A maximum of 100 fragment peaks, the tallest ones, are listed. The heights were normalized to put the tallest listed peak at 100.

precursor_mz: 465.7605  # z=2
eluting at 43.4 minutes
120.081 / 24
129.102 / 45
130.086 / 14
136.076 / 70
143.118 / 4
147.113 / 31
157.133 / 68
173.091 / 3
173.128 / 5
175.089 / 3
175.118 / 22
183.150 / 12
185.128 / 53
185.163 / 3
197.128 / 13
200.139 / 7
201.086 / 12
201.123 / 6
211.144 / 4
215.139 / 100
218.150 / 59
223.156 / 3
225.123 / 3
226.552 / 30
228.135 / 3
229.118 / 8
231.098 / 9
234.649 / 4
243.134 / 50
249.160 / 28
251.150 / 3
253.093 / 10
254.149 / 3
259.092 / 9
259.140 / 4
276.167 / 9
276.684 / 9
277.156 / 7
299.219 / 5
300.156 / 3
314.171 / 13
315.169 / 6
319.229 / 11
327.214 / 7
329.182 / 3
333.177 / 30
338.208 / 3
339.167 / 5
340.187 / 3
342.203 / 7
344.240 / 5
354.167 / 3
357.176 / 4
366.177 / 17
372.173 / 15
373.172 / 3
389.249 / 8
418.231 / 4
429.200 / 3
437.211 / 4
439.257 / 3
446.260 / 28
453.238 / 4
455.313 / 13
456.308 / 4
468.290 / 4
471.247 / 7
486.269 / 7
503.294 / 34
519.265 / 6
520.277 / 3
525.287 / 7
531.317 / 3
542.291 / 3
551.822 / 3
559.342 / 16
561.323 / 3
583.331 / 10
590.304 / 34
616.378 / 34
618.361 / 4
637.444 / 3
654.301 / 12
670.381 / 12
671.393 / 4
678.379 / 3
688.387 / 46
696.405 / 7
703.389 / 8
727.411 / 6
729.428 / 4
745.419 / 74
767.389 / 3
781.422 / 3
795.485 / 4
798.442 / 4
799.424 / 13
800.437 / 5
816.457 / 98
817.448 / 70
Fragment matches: 215.139 a2 | 218.150 y2 | 243.134 b2 | 688.387 y6 | 129.102 y1-H2O | 147.113 y1 | 333.177 y3 | 446.260 y4 | 559.342 y5 | 372.173 b3 | 130.086 y1-NH3 | 799.424 y7-H2O | 670.381 y6-H2O | 200.139 y2-H2O | 471.247 int(EILD) | 342.203 int(ILD) | 201.123 y2-NH3 | 315.169 y3-H2O | 354.167 b3-H2O | 225.123 b2-H2O | 300.156 int(LDA)
Candidate sequences:
#1 LEEILDAK, probability 99%
Chemical formula: C41H71N9O15 | Theoretical neutral mass: 929.5070 Da | Bond coverage: 6 of 7 | Protein's organism: Fervidobacterium pennivorans
Further peaks fit a co-eluting peptide: IAEINLTR, 2+, precursor 465.27. Ions: 175.118 y1 | 185.128 b2 | 276.167 y2 | 314.171 b3 | 389.249 y3 | 503.294 y4 | 616.378 y5 | 745.419 y6 | 816.457 y7

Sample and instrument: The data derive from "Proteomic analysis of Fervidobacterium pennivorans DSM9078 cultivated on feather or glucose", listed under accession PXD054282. Organism: Fervidobacterium pennivorans DSM 9078. Experimental condition: strain: DSM 9078; genome: CP003260. Protease: trypsin. The mass spectrometer used for acquisition was Orbitrap Exploris 480.